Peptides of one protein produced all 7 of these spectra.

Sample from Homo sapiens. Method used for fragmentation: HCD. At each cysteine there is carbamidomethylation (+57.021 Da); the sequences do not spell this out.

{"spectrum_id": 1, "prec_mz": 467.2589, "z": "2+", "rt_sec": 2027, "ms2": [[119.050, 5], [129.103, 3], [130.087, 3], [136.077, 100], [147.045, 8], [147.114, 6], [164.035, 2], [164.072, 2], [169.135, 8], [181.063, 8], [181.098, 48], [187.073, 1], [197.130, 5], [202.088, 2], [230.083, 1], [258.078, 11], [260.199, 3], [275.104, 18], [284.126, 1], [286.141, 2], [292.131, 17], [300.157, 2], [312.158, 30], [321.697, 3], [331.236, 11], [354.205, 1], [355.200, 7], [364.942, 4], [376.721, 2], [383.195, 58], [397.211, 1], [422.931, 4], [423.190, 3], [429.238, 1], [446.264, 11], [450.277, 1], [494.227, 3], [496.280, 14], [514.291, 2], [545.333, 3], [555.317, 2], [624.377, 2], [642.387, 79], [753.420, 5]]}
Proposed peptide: YQPVDAIK, probability 99%
Labelled peaks: 129.103 y(1)-H2O+, 130.087 y(1)-NH3+, 136.077 imm(Y), 147.114 y(1)+, 169.135 int PV-CO, 187.073 int DA, 197.130 int PV, 260.199 y(2)+, 275.104 b(2)-NH3+, 286.141 int VDA, 292.131 b(2)+, 300.157 int DAI, 312.158 int PVD, 321.697 y(6)++, 331.236 y(3)+, 376.721 y(7)-H2O++, 383.195 int PVDA, 429.238 y(4)-NH3+, 446.264 y(4)+, 496.280 int PVDAI, 545.333 y(5)+, 624.377 y(6)-H2O+, 642.387 y(6)+, 753.420 y(7)-NH3+

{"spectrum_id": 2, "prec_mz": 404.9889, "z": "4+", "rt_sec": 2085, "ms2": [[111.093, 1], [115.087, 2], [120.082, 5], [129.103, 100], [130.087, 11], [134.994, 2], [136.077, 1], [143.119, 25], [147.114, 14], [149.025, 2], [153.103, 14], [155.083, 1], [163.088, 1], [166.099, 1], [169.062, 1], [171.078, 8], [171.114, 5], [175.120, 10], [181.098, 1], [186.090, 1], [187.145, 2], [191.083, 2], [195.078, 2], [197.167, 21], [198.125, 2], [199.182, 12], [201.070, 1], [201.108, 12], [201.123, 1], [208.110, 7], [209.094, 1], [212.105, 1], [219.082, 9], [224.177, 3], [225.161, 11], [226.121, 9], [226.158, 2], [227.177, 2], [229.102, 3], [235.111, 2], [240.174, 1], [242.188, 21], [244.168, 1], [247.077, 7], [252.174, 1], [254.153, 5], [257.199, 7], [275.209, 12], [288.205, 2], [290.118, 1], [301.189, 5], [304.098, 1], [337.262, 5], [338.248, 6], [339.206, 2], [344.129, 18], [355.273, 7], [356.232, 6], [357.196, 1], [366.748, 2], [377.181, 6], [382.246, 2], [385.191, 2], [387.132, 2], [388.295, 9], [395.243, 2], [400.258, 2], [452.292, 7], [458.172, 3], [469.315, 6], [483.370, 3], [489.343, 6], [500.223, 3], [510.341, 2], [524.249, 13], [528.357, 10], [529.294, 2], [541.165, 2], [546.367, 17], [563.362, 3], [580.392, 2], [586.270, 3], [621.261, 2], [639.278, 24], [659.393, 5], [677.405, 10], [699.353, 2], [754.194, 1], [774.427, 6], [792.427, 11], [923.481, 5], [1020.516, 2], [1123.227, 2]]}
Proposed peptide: KIIKNPMDMGTIKK, probability 99%
Labelled peaks: 129.103 y(1)-H2O+, 130.087 y(1)-NH3+, 147.114 y(1)+, 224.177 b(2)-H2O+, 225.161 b(2)-NH3+, 242.188 b(2)+, 257.199 y(2)-H2O+, 275.209 y(2)+, 290.118 int MGT, 304.098 int DMG, 337.262 b(3)-H2O+, 338.248 b(3)-NH3+, 339.206 y(6)++, 344.129 int PMD, 355.273 b(3)+, 356.232 int IKN, 388.295 y(3)+, 400.258 int GTIK, 458.172 int NPMD, 469.315 int IIKN, 483.370 b(4)+, 489.343 y(4)+, 528.357 y(5)-H2O+, 546.367 y(5)+, 580.392 b(5)-NH3+, 659.393 y(6)-H2O+, 677.405 y(6)+, 774.427 y(7)-H2O+, 792.427 y(7)+, 923.481 y(8)+, 1020.516 y(9)+

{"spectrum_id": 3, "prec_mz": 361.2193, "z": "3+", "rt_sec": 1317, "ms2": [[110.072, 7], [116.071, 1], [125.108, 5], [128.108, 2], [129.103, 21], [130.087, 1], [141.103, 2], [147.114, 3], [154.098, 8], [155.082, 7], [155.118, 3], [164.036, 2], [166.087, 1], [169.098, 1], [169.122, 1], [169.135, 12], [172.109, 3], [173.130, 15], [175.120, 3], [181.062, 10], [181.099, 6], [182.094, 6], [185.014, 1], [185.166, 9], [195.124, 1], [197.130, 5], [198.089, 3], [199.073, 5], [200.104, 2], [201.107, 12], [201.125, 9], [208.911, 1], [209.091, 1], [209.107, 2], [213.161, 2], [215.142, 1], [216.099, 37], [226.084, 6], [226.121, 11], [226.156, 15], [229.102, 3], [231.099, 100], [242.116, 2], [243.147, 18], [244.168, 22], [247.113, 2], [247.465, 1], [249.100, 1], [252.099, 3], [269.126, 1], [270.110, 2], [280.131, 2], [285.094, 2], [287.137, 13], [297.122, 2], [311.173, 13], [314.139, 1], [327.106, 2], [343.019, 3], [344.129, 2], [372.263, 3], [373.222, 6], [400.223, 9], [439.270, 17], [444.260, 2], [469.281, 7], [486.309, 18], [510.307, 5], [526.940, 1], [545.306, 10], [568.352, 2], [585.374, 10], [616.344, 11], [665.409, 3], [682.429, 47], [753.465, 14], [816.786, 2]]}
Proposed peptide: LSQAPVNKPK, probability 99%
Labelled peaks: 129.103 y(1)-H2O+, 130.087 y(1)-NH3+, 147.114 y(1)+, 173.130 a(2)+, 201.125 b(2)+, 226.156 y(2)-H2O+, 244.168 y(2)+, 269.126 int SQA-H2O, 287.137 int SQA, 311.173 b(3)-H2O+, 372.263 y(3)+, 400.223 b(4)+, 439.270 int PVNK, 469.281 y(4)-NH3+, 486.309 y(4)+, 568.352 y(5)-NH3+, 585.374 y(5)+, 665.409 y(6)-NH3+, 682.429 y(6)+, 753.465 y(7)+

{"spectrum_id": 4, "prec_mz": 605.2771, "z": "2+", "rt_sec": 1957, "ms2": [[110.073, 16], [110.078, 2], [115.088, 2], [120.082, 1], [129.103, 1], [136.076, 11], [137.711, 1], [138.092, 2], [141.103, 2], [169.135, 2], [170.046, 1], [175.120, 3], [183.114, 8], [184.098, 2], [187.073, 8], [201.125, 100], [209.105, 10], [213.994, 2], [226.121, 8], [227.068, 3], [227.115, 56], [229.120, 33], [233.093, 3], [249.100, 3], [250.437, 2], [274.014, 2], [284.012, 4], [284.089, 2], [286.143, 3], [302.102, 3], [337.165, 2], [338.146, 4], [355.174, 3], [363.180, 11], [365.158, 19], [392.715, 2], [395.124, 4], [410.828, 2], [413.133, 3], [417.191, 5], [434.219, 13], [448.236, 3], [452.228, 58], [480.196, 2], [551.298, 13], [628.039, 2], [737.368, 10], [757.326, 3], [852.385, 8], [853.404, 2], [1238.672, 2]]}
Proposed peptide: DLEDGEVPQHA, probability 99%
Labelled peaks: 110.073 imm(H), 187.073 int GE, 201.125 a(2)+, 209.105 y(2)-H2O+, 226.121 int PQ, 227.115 y(2)+, 229.120 b(2)+, 284.089 int EDG-H2O, 286.143 int GEV, 302.102 int EDG, 337.165 y(3)-H2O+, 338.146 y(3)-NH3+, 355.174 y(3)+, 363.180 int PQH, 434.219 y(4)-H2O+, 452.228 y(4)+, 551.298 y(5)+, 737.368 y(7)+, 852.385 y(8)+

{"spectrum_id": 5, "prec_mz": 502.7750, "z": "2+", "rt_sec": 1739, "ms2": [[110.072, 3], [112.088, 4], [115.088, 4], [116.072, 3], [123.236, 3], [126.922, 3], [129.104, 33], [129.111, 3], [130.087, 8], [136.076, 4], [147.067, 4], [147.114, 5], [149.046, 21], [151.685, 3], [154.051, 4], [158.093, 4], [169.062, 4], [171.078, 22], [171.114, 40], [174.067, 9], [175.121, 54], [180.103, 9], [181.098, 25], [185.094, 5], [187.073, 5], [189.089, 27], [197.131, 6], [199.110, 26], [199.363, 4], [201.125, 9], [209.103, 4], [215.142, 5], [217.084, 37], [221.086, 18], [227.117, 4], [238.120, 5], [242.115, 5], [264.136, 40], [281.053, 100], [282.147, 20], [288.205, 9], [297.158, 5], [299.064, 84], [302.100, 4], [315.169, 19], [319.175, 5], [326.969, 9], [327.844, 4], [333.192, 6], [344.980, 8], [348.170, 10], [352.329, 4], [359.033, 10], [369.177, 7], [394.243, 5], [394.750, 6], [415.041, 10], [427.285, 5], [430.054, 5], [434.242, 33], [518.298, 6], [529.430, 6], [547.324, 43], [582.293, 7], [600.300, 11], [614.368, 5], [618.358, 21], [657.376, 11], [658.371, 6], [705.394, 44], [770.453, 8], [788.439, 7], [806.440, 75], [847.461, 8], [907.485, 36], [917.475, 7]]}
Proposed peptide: PTTSAITASR, probability 99%
Labelled peaks: 112.088 imm(R-NH3), 158.093 y(1)-NH3+, 171.114 a(2)+, 175.121 y(1)+, 181.098 b(2)-H2O+, 199.110 b(2)+, 282.147 b(3)-H2O+, 333.192 y(3)+, 369.177 b(4)-H2O+, 434.242 y(4)+, 547.324 y(5)+, 618.358 y(6)+, 705.394 y(7)+, 788.439 y(8)-H2O+, 806.440 y(8)+, 907.485 y(9)+

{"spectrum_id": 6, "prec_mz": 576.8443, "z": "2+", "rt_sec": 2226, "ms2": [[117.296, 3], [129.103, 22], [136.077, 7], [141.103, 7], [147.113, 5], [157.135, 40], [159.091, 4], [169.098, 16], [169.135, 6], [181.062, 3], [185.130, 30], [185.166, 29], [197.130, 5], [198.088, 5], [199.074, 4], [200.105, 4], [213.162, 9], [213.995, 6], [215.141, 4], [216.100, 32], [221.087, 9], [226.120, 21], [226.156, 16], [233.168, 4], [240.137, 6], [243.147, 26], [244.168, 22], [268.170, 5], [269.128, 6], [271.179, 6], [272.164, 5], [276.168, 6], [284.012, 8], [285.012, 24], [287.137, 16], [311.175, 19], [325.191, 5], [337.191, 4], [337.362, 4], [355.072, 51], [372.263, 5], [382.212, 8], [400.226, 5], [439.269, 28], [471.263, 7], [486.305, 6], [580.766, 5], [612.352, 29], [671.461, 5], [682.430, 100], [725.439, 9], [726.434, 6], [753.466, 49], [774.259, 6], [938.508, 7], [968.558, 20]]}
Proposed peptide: ALSQAPVNKPK, probability 99%
Labelled peaks: 129.103 y(1)-H2O+, 147.113 y(1)+, 157.135 a(2)+, 185.130 b(2)+, 226.156 y(2)-H2O+, 244.168 y(2)+, 268.170 int APV, 269.128 int SQA-H2O, 272.164 b(3)+, 287.137 int SQA, 311.175 int PVN, 372.263 y(3)+, 382.212 b(4)-H2O+, 400.226 b(4)+, 439.269 int PVNK, 471.263 b(5)+, 486.305 y(4)+, 682.430 y(6)+, 753.466 y(7)+, 968.558 y(9)+

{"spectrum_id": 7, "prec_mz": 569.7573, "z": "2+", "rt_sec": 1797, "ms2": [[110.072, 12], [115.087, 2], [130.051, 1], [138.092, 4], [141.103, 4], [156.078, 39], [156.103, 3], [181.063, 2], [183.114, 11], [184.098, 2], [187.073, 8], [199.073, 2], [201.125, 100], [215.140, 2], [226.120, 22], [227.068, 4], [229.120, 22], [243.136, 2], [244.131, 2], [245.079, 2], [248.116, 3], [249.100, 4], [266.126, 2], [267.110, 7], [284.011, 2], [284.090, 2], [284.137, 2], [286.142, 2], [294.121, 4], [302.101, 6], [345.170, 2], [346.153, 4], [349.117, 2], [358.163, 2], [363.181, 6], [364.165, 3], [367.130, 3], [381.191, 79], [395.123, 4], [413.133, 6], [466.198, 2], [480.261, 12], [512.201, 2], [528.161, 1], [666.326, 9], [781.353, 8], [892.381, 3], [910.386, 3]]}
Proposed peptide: DLEDGEVPQH, probability 99%
Labelled peaks: 110.072 imm(H), 156.078 y(1)+, 187.073 int GE, 201.125 a(2)+, 215.140 int LE-CO, 226.120 int PQ, 227.068 int ED-H2O, 229.120 b(2)+, 243.136 int LE, 245.079 int ED, 266.126 y(2)-H2O+, 267.110 y(2)-NH3+, 284.090 int EDG-H2O, 284.137 y(2)+, 286.142 int GEV, 302.101 int EDG, 358.163 b(3)+, 363.181 y(3)-H2O+, 364.165 y(3)-NH3+, 381.191 y(3)+, 480.261 y(4)+, 512.201 b(5)-H2O+, 666.326 y(6)+, 781.353 y(7)+, 892.381 y(8)-H2O+

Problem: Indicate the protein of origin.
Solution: Bromodomain-containing protein 3 (BRD3, Q15059).

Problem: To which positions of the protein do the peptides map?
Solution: YQPVDAIK (60-67), KIIKNPMDMGTIKK (75-88), PTTSAITASR (251-260), DLEDGEVPQH (292-301), DLEDGEVPQHA (292-302), ALSQAPVNKPK (479-489), LSQAPVNKPK (480-489).

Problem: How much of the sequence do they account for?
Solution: Sequence coverage is 7% (54 of 726 residues).